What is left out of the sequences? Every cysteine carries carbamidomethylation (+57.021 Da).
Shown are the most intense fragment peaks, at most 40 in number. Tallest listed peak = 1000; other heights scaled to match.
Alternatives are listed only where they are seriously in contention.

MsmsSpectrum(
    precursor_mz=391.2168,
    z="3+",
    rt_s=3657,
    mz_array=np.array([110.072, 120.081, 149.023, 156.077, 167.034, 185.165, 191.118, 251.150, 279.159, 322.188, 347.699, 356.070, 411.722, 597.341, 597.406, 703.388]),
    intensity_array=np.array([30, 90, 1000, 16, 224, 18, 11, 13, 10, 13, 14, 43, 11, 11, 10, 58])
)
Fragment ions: immonium H (110.072); immonium F (120.081); a2 (191.118); y6 (703.388)
Rank 1: FAIHPFVANR, probability 60% or other, probability 40%
Measured neutral mass: 1170.629 Da

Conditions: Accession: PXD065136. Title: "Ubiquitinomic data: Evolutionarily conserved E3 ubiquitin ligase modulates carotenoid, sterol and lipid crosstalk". Organism(s): Phaffia rhodozyma. Sample conditions: strain: CBS 6938; material: cells; time: 12 h culture; extract: K-ε-GG ubiquitin remnant peptide enrichment. Peptides were generated by digestion with trypsin. The peptide ions were fragmented by HCD; the mass spectrometer was Q Exactive HF-X.